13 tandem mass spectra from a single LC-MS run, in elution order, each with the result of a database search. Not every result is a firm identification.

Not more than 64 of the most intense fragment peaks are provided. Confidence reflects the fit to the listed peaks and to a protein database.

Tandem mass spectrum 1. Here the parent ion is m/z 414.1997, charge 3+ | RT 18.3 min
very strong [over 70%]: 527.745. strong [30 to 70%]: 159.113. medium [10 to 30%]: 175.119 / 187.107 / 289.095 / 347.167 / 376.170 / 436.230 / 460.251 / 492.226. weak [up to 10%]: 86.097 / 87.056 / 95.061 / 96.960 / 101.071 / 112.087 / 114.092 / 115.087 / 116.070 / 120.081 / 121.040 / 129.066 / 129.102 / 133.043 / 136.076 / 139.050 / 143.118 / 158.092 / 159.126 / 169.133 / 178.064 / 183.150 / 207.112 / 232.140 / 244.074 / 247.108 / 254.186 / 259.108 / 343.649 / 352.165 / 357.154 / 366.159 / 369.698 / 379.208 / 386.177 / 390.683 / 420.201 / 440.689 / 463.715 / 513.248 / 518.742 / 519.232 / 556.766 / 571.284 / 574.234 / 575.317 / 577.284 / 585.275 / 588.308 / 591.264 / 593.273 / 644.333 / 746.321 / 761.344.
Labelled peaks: no assignments
Best candidate: unknown
Precursor neutral mass: 1239.577 Da

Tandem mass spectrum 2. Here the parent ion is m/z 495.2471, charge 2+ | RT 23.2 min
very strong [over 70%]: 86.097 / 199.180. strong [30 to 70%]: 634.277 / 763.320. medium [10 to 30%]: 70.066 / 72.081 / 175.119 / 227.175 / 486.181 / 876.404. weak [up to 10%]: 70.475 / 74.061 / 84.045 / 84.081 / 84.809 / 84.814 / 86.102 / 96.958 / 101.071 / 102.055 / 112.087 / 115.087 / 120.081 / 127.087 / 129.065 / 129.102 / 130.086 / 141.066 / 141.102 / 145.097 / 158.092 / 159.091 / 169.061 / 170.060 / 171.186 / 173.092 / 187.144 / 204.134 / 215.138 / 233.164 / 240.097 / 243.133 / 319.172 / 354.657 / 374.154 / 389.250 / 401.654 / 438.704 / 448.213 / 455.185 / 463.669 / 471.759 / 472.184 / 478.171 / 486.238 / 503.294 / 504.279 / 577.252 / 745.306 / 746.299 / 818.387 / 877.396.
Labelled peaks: 86.097 (immonium L/I); 199.180 (a(2)); 763.320 (y(6)); 634.277 (y(5)); 227.175 (b(2)); 175.119 (y(1)); 876.404 (y(7)); 745.306 (y(6)-H2O); 102.055 (immonium E); 84.045 (immonium E-H2O); 448.213 (y(3)); 243.133 (int. LE); 215.138 (int. LE-CO); 746.299 (y(6)-NH3); 158.092 (y(1)-NH3); 577.252 (y(4)); 112.087 (immonium R-NH3); 438.704 (y(7)^2+); 486.238 (precursor-H2O^2+)
Best candidate: LLEGEE[+57.0215]SR, about even
Precursor neutral mass: 988.480 Da

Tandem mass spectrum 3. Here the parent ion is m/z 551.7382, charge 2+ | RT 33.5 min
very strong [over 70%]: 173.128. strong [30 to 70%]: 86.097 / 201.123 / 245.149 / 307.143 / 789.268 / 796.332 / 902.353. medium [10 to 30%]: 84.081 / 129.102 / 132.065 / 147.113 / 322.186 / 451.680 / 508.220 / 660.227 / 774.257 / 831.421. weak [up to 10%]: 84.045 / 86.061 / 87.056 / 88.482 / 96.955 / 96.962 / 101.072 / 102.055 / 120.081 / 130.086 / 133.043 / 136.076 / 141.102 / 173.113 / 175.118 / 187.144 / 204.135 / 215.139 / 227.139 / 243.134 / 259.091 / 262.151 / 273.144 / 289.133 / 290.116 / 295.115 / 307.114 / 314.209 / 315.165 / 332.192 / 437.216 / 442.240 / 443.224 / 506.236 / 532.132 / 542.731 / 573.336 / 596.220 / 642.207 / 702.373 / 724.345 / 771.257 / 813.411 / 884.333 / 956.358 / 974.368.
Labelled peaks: 173.128 (a(2)); 86.097 (immonium L/I); 307.143 (y(2)); 796.332 (b(7)); 902.353 (y(7)); 201.123 (b(2)); 789.268 (y(6)); 660.227 (y(5)); 451.680 (y(7)^2+); 84.081 (immonium K-NH3); 129.102 (y(1)-H2O); 147.113 (y(1)); 508.220 (y(8)^2+); 771.257 (y(6)-H2O); 130.086 (y(1)-NH3); 243.134 (int. LE); 289.133 (y(2)-H2O); 215.139 (int. LE-CO); 290.116 (y(2)-NH3); 133.043 (immonium C(cam)); 314.209 (b(3)); 542.731 (precursor-H2O^2+); 956.358 (b(8)); 84.045 (immonium E-H2O); 102.055 (immonium E)
Best candidate: SLLESEDC[+57.0215]K with a sodium ion in place of a proton (+21.982 Da); the site is not settled, highly likely
Precursor neutral mass: 1101.462 Da

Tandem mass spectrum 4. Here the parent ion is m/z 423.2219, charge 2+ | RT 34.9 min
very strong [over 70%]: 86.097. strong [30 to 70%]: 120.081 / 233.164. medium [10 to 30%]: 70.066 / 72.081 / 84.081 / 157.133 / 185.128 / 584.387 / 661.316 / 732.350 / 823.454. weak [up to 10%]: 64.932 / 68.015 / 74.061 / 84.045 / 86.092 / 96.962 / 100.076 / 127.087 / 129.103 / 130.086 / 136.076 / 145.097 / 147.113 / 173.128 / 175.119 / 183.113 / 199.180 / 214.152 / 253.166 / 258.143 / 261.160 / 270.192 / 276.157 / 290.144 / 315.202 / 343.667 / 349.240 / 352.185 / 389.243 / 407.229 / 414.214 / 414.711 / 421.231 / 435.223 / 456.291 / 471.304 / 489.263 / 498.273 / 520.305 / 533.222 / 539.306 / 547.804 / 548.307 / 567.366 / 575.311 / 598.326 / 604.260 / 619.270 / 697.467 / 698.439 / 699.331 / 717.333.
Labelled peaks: 86.097 (immonium L/I); 157.133 (a(2)); 732.350 (y(6)); 661.316 (y(5)); 185.128 (b(2)); 84.081 (immonium K-NH3); 129.103 (y(1)-H2O); 147.113 (y(1)); 130.086 (y(1)-NH3); 548.307 (b(5)); 435.223 (b(4)); 414.711 (precursor-NH3^2+); 407.229 (a(4)); 699.331 (b(6)); 414.214 (precursor-H2O^2+); 136.076 (immonium Y)
Best candidate: LASYLEK + a sodium ion in place of a proton (+21.982 Da) (site open), highly likely
Precursor neutral mass: 844.429 Da

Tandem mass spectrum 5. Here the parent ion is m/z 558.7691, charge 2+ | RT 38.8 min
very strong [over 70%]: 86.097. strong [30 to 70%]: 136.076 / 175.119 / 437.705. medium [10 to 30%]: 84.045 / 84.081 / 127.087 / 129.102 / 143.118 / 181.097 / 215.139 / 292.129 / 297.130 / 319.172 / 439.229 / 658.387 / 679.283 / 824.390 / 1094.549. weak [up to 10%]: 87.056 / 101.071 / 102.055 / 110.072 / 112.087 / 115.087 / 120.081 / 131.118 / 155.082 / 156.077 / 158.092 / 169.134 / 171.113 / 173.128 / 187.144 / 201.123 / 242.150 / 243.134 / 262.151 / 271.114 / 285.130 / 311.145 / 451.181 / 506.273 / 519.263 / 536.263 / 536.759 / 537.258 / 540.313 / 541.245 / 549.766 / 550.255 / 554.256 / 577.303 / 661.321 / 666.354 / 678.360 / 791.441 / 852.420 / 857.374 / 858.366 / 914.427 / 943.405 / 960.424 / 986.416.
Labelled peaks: 86.097 (immonium L/I); 175.119 (y(1)); 136.076 (immonium Y); 439.229 (y(3)); 84.045 (immonium E-H2O); 102.055 (immonium E); 112.087 (immonium R-NH3); 550.255 (precursor-NH3^2+); 549.766 (precursor-H2O^2+); 852.420 (y(7)); 158.092 (y(1)-NH3); 986.416 (y(8)-NH3); 666.354 (y(5)); 87.056 (immonium N); 451.181 (b(4))
Best candidate: LEGEINTYR + a sodium ion in place of a proton (+21.982 Da) (site open), highly likely
Precursor neutral mass: 1115.524 Da

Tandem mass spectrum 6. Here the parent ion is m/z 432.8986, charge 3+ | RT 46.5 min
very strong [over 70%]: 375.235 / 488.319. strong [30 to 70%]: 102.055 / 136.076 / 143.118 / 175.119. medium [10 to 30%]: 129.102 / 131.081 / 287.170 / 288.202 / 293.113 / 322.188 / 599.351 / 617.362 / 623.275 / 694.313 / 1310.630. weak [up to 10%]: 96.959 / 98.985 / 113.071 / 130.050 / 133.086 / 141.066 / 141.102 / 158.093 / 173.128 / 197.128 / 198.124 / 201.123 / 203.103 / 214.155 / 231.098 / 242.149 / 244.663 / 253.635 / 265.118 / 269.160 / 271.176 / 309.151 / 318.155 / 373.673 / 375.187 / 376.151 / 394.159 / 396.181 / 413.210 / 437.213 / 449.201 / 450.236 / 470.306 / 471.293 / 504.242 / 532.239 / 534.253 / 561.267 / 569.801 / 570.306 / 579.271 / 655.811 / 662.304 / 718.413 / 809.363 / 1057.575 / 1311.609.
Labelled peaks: 375.235 (y(3)); 488.319 (y(4)); 102.055 (immonium E); 175.119 (y(1)); 136.076 (immonium Y); 617.362 (y(5)); 131.081 (a(1)); 599.351 (y(5)-H2O); 288.202 (y(2)); 293.113 (int. YE); 287.170 (b(2)); 201.123 (int. LS); 718.413 (y(6)); 173.128 (int. LS-CO); 244.663 (y(4)^2+); 662.304 (b(5)-H2O); 394.159 (int. YET); 271.176 (y(2)-NH3); 158.093 (y(1)-NH3); 231.098 (int. ET); 203.103 (int. ET-CO); 265.118 (int. YE-CO); 396.181 (b(6)-H2O^2+); 579.271 (b(4)); 470.306 (y(4)-H2O); 809.363 (b(6)); 471.293 (y(4)-NH3); 561.267 (b(4)-H2O); 269.160 (b(2)-H2O); 570.306 (y(9)^2+ isotope); 569.801 (y(9)^2+); 376.151 (int. YET-H2O); 450.236 (b(3))
Best candidate: [+57.0215]-TKYETELSLR, more likely than not
Precursor neutral mass: 1295.674 Da

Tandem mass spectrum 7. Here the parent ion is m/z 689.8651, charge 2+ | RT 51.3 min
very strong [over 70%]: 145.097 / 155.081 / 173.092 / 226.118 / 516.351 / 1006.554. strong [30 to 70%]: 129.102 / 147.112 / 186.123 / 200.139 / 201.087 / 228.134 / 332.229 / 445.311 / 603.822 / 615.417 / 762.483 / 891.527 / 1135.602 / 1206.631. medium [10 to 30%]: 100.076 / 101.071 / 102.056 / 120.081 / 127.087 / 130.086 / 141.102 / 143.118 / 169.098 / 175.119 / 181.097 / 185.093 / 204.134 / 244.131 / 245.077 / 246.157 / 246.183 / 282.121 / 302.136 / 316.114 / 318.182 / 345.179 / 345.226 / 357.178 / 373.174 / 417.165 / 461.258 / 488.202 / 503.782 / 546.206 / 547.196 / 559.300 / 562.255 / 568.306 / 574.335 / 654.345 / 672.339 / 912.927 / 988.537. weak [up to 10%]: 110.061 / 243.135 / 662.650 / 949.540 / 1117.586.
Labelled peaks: no assignments
Best candidate: unidentified
Precursor neutral mass: 1377.716 Da

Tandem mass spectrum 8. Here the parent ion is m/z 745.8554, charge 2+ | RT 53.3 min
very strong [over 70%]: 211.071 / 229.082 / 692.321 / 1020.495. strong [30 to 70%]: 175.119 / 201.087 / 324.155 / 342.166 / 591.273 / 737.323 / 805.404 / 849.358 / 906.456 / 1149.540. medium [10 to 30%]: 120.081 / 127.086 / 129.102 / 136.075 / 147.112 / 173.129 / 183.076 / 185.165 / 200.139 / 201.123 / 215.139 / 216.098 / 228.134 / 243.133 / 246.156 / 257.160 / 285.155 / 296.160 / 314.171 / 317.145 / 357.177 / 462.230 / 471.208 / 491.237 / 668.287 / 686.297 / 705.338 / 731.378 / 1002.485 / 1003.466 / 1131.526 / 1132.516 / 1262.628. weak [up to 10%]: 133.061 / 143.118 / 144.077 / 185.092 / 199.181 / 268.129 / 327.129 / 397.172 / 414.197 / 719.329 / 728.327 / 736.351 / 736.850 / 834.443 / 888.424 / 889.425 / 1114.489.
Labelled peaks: 692.321 (y(6)); 229.082 (b(2)); 1020.495 (y(9)); 211.071 (b(2)-H2O); 1149.540 (y(10)); 805.404 (y(7)); 906.456 (y(8)); 324.155 (b(3)-H2O); 201.087 (a(2)); 175.119 (y(1)); 342.166 (b(3)); 591.273 (y(5)); 246.156 (y(2)); 462.230 (y(4)); 1132.516 (y(10)-NH3); 1003.466 (y(9)-NH3); 314.171 (a(3)); 243.133 (int. LE); 471.208 (b(4)); 668.287 (b(6)-H2O); 173.129 (int. SL-CO); 215.139 (int. TL); 201.123 (int. SL); 1002.485 (y(9)-H2O); 686.297 (b(6)); 216.098 (int. NT); 1262.628 (y(11)); 1131.526 (y(10)-H2O); 357.177 (int. LEN); 736.850 (precursor-H2O^2+); 889.425 (y(8)-NH3)
Best candidate: [+26.0157]-DSLENTLTESEAR, highly likely
Modified residues: an acetaldehyde adduct on the N-terminus; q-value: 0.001; Precursor neutral mass: 1489.696 Da

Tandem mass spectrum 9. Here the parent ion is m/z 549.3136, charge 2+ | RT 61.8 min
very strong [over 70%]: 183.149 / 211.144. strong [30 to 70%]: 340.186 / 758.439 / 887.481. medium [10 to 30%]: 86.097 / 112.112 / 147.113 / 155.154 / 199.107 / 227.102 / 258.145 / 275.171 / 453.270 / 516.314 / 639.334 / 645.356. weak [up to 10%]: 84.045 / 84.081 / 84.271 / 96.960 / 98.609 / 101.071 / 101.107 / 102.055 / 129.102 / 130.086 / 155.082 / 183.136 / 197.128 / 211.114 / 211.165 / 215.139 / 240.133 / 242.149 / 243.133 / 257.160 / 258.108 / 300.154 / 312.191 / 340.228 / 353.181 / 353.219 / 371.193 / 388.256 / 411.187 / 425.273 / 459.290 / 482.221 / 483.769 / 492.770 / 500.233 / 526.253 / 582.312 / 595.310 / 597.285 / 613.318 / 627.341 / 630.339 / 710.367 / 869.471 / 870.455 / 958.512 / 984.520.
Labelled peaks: 183.149 (a(2)); 211.144 (b(2)); 340.186 (b(3)); 887.481 (y(8)); 758.439 (y(7)); 645.356 (y(6)); 86.097 (immonium L/I); 516.314 (y(5)); 112.112 (a(1)); 275.171 (y(2)); 147.113 (y(1)); 258.145 (y(2)-NH3); 639.334 (b(6)); 453.270 (b(4)); 388.256 (y(3)); 257.160 (y(2)-H2O); 129.102 (y(1)-H2O); 869.471 (y(8)-H2O); 242.149 (int. LQ); 627.341 (y(6)-H2O); 84.081 (immonium K-NH3); 371.193 (int. LEGA); 312.191 (a(3)); 101.071 (immonium Q); 582.312 (b(5)); 958.512 (y(9)); 870.455 (y(8)-NH3); 130.086 (y(1)-NH3); 84.045 (immonium E-H2O); 710.367 (b(7)); 258.108 (int. EGA); 243.133 (int. EL); 102.055 (immonium E); 215.139 (int. EL-CO); 300.154 (int. LEG); 459.290 (y(4)); 101.107 (immonium K); 425.273 (a(4))
Best candidate: [+26.0157]-LAELEGALQK, more likely than not
Precursor neutral mass: 1096.613 Da

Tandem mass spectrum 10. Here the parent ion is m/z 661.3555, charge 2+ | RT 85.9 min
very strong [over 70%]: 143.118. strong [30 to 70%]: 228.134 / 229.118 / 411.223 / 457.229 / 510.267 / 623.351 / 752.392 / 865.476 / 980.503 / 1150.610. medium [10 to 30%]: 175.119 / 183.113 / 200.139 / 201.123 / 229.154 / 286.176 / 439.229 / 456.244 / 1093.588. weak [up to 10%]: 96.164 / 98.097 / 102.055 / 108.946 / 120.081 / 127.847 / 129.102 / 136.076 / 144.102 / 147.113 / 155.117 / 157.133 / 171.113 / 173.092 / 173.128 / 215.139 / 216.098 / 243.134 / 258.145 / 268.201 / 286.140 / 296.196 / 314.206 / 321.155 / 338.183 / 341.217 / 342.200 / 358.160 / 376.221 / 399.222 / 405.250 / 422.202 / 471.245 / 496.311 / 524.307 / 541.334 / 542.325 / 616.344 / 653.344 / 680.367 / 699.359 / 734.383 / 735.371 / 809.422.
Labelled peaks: 752.392 (y(6)); 980.503 (y(8)); 623.351 (y(5)); 229.118 (b(2)); 865.476 (y(7)); 457.229 (b(4)); 510.267 (y(4)); 1093.588 (y(9)); 201.123 (a(2)); 175.119 (y(1)); 286.176 (int. IAT); 439.229 (y(3)); 342.200 (b(3)); 215.139 (int. IE-CO); 136.076 (immonium Y); 338.183 (y(2)); 358.160 (int. DIE); 471.245 (int. LDIE); 243.134 (int. IE); 734.383 (y(6)-H2O); 699.359 (b(6)); 102.055 (immonium E); 321.155 (y(2)-NH3); 314.206 (a(3)); 173.092 (int. AT); 735.371 (y(6)-NH3); 422.202 (y(3)-NH3)
Best candidate: [+27.9949]-LSLDIEIATYR, more likely than not / LS[+27.9949]LDIEIATYR, less likely
These differ only in where the modification sits.
Precursor neutral mass: 1320.696 Da

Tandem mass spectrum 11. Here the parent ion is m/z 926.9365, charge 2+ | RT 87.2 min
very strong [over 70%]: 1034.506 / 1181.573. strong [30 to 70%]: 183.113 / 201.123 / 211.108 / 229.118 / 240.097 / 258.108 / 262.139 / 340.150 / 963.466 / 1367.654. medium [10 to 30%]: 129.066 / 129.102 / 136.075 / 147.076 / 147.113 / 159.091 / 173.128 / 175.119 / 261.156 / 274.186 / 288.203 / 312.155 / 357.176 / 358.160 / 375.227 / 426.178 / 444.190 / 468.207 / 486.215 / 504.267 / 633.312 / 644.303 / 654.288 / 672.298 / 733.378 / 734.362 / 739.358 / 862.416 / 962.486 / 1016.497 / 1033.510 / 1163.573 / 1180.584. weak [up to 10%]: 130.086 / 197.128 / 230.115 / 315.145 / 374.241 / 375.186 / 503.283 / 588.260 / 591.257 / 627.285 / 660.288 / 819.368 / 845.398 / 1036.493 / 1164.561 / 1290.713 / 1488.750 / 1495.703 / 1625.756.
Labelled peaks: 1181.573 (y(10)); 1034.506 (y(9)); 258.108 (int. EQ); 1367.654 (y(11)); 201.123 (a(2)); 963.466 (y(8)); 240.097 (int. EQ-H2O); 229.118 (b(2)); 211.108 (b(2)-H2O); 340.150 (b(3)-H2O); 262.139 (y(2)); 468.207 (b(4)-H2O); 654.288 (b(5)-H2O); 357.176 (int. VEQ); 734.362 (y(6)); 159.091 (immonium W); 672.298 (b(5)); 486.215 (b(4)); 862.416 (y(7)); 504.267 (y(4)); 426.178 (int. EQW-H2O); 358.160 (b(3)); 147.113 (y(1)); 633.312 (y(5)); 644.303 (a(5)); 1163.573 (y(10)-H2O); 739.358 (y(12)-H2O^2+); 375.227 (y(3)); 129.102 (y(1)-H2O); 1016.497 (y(9)-H2O); 444.190 (int. EQW); 845.398 (y(7)-NH3); 1495.703 (y(12)); 819.368 (b(6)); 1164.561 (y(10)-NH3); 591.257 (int. EQWF); 315.145 (int. QW); 130.086 (y(1)-NH3); 230.115 (int. TQ)
Best candidate: EVEQWFATQTEELN[+0.9840]K, highly likely
Modified residues: deamidation on N14; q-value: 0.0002; Precursor neutral mass: 1851.858 Da

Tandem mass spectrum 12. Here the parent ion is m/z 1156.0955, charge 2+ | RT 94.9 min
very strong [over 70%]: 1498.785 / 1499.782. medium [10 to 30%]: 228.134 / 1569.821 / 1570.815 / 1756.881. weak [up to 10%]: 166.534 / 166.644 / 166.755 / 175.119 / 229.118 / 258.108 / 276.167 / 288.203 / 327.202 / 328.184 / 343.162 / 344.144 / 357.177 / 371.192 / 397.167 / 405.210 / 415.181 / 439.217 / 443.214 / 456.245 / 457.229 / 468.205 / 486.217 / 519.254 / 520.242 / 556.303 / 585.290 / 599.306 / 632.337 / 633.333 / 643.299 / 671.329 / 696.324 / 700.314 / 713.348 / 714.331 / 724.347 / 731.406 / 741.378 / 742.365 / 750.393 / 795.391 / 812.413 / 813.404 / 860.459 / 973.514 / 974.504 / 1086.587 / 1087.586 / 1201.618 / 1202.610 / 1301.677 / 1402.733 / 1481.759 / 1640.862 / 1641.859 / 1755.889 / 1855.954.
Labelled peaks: 1499.782 (y(13)); 1570.815 (y(14)); 1756.881 (y(16)); 228.134 (b(2)); 1641.859 (y(15)); 1202.610 (y(10)); 229.118 (int. VE); 1087.586 (y(9)); 456.245 (b(4)); 327.202 (b(3)); 276.167 (y(2)); 1481.759 (y(13)-H2O); 632.337 (y(5)); 519.254 (y(4)); 175.119 (y(1)); 405.210 (y(3)); 1855.954 (y(17)); 443.214 (int. VEVD); 812.413 (b(8)); 795.391 (b(8)-NH3); 741.378 (b(7)); 750.393 (y(13)^2+); 258.108 (int. DAA); 343.162 (int. NVE); 439.217 (b(4)-NH3); 860.459 (y(7)); 1301.677 (y(11)); 974.504 (y(8)); 357.177 (int. LNQ[+0.9840]); 731.406 (y(6)); 1402.733 (y(12)); 724.347 (b(7)-NH3)
Best candidate: LNVEVDAAPTVDLNQ[+0.9840]VLNETR, more likely than not / LNVEVDAAPTVDLN[+0.9840]QVLNETR, less likely
These differ only in where the modification sits.
Precursor neutral mass: 2310.176 Da

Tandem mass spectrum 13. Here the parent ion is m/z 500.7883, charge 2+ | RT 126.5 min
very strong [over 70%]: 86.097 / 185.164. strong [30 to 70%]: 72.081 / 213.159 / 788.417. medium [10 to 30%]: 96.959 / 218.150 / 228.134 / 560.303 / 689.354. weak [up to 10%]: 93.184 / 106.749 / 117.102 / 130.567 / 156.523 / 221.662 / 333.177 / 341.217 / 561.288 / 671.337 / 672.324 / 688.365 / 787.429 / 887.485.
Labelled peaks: 185.164 (a(2)); 86.097 (immonium L/I); 72.081 (immonium V); 213.159 (b(2)); 788.417 (y(7)); 228.134 (int. VQ); 218.150 (y(2)); 689.354 (y(6)); 672.324 (y(6)-NH3); 561.288 (y(5)); 333.177 (y(3)); 671.337 (y(6)-H2O); 887.485 (y(8)); 341.217 (int. VQI)
Best candidate: LVVQIDN[+0.9840]AK, about even / LVVEIDNAK, about even
Another sequence also explains some of the peaks.
Precursor neutral mass: 999.562 Da

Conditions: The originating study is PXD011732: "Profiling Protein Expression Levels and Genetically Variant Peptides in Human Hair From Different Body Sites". Sample origin: Homo sapiens. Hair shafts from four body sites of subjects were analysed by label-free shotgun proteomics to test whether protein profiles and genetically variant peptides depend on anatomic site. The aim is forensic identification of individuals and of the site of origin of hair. Hair shafts were rinsed and heated overnight in sodium dodecanoate buffer with dithioerythritol, alkylated with iodoacetamide, and detergent was removed by ethyl acetate extraction; trypsin digestion; nanoLC-MS/MS on a Q Exactive Orbitrap. Protein digestion was performed with trypsin. Peptides were fragmented with HCD and the spectra were recorded on Q Exactive.